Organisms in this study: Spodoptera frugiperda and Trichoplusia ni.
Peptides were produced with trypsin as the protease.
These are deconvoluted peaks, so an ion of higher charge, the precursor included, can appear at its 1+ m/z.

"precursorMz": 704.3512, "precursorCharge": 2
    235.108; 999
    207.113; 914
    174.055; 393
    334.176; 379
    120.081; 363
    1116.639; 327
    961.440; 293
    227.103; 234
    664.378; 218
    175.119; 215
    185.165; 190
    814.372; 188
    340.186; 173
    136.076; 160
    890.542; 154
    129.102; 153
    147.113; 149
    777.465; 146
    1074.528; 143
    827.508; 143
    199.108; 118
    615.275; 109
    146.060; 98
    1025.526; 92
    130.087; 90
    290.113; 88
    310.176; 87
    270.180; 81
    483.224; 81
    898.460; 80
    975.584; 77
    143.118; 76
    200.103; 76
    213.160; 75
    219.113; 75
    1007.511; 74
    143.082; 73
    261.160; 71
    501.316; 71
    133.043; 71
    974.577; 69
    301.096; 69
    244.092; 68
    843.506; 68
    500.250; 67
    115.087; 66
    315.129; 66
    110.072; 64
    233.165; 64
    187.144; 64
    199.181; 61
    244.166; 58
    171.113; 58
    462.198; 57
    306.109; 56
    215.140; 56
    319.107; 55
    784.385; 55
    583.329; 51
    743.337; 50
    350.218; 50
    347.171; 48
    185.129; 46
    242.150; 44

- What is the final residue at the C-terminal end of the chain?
  K = lysine.

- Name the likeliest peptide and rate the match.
  SFVIFAQDW(kyn)YK - 0.90

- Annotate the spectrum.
  120.081 F immonium, 129.102 y1-H2O, 130.087 y1-NH3, 136.076 Y immonium, 147.113 y1, 185.165 internal VI-CO, 200.103 internal AQ, 207.113 a2, 213.160 internal VI, 219.113 internal FA, 233.165 internal IF-CO, 235.108 b2, 244.092 internal QD, 261.160 internal IF, 306.109 internal DW(kyn), 310.176 y2, 315.129 internal AQD, 334.176 b3, 347.171 internal FAQ, 462.198 internal FAQD, 483.224 y3-NH3, 500.250 y3, 615.275 y4, 743.337 y5, 814.372 y6, 961.440 y7, 1074.528 y8

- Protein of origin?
  Protein disulfide-isomerase A6 homolog (LOC118268073, A0A9R0EJ32, Spodoptera frugiperda), residues 225 to 235 (other genes whose proteins hold it: 2).

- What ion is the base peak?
  The signal at m/z 235.108 corresponds to b2, namely the first 2 residues (SF), charge 1+.

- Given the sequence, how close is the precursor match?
  The computed m/z is 704.3508; the error is therefore +0.6 ppm.

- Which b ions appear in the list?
  b2 and b3.